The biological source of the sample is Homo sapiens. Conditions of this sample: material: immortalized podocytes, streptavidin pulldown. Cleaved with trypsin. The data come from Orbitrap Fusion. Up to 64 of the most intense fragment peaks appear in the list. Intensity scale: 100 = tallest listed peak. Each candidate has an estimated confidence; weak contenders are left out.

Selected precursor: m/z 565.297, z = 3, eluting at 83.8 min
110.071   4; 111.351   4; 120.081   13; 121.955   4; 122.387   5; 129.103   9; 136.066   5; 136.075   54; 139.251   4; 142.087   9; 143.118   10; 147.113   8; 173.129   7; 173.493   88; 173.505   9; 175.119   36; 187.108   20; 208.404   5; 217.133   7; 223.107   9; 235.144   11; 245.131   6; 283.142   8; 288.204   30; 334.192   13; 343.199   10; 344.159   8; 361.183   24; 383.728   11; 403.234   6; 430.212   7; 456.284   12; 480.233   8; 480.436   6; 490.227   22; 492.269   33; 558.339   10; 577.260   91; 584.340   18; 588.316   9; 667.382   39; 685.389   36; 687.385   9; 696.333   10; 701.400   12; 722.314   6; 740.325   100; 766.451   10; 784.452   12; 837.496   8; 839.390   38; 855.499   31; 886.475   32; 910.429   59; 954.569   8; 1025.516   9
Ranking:
1. K(cm)LGVQTVAVYSEADR (confidence 75%)
2. another sequence or form (confidence 25%)
Ion assignments: 175.119 y1 | 361.183 y3 | 490.227 y4 | 577.260 y5 | 740.325 y6 | 839.390 y7 | 910.429 y8 | 456.284 b4 | 584.340 b5 | 685.389 b6 | 343.199 b6^2 | 784.452 b7 | 855.499 b8 | 954.569 b9 | 344.159 y3-17 | 722.314 y6-18 | 142.087 b2-17^2 | 667.382 b6-18 | 334.192 b6-18^2 | 766.451 b7-18 | 383.728 b7-18^2 | 837.496 b8-18 | 136.075 Y immonium